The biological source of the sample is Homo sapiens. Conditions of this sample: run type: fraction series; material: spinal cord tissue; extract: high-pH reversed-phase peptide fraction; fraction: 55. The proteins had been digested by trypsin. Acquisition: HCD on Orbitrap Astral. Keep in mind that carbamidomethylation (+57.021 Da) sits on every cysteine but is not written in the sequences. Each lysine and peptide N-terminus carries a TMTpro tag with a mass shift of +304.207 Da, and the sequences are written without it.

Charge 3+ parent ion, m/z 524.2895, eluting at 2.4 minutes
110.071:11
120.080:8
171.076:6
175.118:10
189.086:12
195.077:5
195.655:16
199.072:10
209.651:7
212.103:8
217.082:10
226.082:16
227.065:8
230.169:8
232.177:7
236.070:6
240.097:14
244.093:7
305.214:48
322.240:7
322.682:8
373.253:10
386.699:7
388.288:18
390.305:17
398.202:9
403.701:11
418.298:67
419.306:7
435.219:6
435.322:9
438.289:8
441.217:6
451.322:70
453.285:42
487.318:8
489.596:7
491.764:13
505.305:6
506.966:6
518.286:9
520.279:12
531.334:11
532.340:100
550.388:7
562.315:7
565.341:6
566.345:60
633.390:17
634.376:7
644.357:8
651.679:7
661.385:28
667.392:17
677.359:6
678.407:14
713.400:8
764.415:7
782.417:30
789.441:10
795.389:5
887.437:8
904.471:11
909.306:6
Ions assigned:
y1+ +K 451.322
y2+ +D 566.345
y3+ +T 667.392
y4+ +D 782.417
b1+ +L 418.298
b2+ +N 532.340
b3+ +E 661.385
b4+ +Q 789.441
b5+ +D 904.471
y4-H2O+ 764.415
b3-NH3+ 644.357
b5-NH3+ 887.437
a1+ 390.305
a3+ 633.390
precursor-H2O+++ 518.286
int DT-CO 189.086
int DT-H2O 199.072
int DT 217.082
int NE-H2O 226.082
int NE 244.093
cleaved tag 305.214
Interpretation: LNEQDTDK
Probability correct: 0.99
Other candidates: none close
Elemental formula: C54[13C]14H113N13[15N]4O24
Monoisotopic mass: 1569.8495 Da
Bond coverage: 7 of 7
Source protein: Pleckstrin homology domain-containing family A member 6 (PLEKHA6, Q9Y2H5)
Position in protein: 525-532
Residues the ladder does not order: none